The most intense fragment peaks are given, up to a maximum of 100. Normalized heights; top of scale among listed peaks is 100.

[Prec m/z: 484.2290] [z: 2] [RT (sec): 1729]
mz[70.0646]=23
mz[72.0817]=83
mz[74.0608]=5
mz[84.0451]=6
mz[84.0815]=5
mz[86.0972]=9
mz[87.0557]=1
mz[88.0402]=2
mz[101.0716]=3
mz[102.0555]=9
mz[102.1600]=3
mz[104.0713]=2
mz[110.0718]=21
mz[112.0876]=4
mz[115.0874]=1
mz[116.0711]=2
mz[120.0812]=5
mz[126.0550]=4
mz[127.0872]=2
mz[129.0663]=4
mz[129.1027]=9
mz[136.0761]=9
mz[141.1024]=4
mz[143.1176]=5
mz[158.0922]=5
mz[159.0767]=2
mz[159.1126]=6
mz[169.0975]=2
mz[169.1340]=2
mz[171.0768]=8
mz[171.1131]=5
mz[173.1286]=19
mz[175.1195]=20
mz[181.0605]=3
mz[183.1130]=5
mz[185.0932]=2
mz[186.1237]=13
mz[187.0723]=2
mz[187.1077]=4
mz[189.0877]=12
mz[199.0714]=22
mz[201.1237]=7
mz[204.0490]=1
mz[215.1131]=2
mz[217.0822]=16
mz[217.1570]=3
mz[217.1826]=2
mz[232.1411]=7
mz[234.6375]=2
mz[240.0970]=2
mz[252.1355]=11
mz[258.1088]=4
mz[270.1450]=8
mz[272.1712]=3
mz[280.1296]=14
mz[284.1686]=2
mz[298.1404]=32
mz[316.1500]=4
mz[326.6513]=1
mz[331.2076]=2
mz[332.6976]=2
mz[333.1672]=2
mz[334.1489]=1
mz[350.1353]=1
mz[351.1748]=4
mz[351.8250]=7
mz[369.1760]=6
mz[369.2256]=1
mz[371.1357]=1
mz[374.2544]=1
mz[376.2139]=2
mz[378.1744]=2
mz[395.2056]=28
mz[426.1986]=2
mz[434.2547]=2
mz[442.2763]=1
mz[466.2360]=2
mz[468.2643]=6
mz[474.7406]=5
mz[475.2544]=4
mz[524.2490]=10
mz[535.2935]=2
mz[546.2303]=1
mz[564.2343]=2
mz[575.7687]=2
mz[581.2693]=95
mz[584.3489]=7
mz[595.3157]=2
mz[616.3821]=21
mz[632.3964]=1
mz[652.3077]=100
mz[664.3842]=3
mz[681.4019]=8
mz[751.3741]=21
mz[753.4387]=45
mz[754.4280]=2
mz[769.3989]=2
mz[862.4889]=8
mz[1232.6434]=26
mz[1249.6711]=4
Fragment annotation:
mz,ion
175.1195,y_1 +R
232.1411,y_2 +G
395.2056,y_3 +Y
524.2490,y_4 +E
581.2693,y_5 +G
652.3077,y_6 +A
751.3741,y_7 +V
217.0822,b_2 +ES
316.1500,b_3 +V
158.0922,y_1-17
215.1131,y_2-17
378.1744,y_3-17
199.0714,b_2-18
298.1404,b_3-18
369.1760,b_4-18
426.1986,b_5-18
102.0555,a_1
189.0877,a_2
101.0716,internal-AG-28
129.0663,internal-AG
143.1176,internal-VA-28
159.0767,internal-GE-28
159.1126,internal-SV-28
169.0975,internal-SV-18
171.1131,internal-VA
187.0723,internal-GE
187.1077,internal-SV
240.0970,internal-AGE-18
258.1088,internal-AGE
350.1353,internal-GEY
72.0817,immonium V
84.0451,immonium E-18
112.0876,immonium R-17
136.0761,immonium Y
Call: ESVAGEYGR (very high)
Calculated monoisotopic mass: 966.4407 Da
Share of listed intensity explained: 58%
Cleavages seen: 7 of 8
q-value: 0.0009
Source protein: Eukaryotic translation initiation factor 3 subunit L (EIF3L, Q9Y262)
Position in protein: 254-262
Residues whose order the peaks leave open: E1-S2

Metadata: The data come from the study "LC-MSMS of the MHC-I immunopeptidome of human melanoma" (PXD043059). Species: Homo sapiens. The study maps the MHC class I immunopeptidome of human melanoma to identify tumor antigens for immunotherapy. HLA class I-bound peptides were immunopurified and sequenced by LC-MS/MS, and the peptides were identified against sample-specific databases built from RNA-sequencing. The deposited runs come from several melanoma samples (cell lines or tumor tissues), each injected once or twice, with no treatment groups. The samples were not digested with a protease. For these measurements the instrument was orbitrap.